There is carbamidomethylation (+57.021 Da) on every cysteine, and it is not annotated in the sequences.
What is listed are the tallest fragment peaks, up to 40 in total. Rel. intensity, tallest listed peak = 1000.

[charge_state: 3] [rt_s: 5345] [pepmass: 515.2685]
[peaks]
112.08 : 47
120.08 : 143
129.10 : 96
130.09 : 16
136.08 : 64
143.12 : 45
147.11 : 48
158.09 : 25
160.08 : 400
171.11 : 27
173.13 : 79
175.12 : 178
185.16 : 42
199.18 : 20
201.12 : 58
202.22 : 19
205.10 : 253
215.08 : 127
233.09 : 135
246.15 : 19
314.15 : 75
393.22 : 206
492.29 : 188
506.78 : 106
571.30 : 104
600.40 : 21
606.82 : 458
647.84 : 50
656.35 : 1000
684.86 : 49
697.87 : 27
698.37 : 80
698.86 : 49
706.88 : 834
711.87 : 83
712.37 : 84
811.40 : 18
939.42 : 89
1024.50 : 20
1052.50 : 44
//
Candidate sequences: {"MTVAEALSNLVFAR and a sodium ion in place of a proton (+21.982 Da), position not fixed by the fragments": "90%"}
Protein match: Phosphoribosylformylglycinamidine synthase (A0A7M7QV66)
Location: 739-752
Fragment assignments: y(1) (175.12); y(2) (246.15); y(3) (393.22); y(4) (492.29); y(10)²⁺ (571.30); y(11)²⁺ (606.82); y(12)²⁺ (656.35); y(13)²⁺ (706.88); b(2) (233.09); b(9) (939.42); b(10) (1052.50); y(1)-NH3 (158.09); y(12)-NH3²⁺ (647.84); y(13)-H2O²⁺ (697.87); b(2)-H2O (215.08); b(3)-H2O (314.15); a(2) (205.10); int. VA-CO (143.12); int. VA (171.11); int. TV-CO (173.13); int. TV (201.12); immonium F (120.08)

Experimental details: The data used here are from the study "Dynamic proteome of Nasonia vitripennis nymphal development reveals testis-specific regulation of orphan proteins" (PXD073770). Taxonomy: Nasonia vitripennis. Enzymatic digestion was performed using trypsin. Acquisition was done on Q Exactive HF.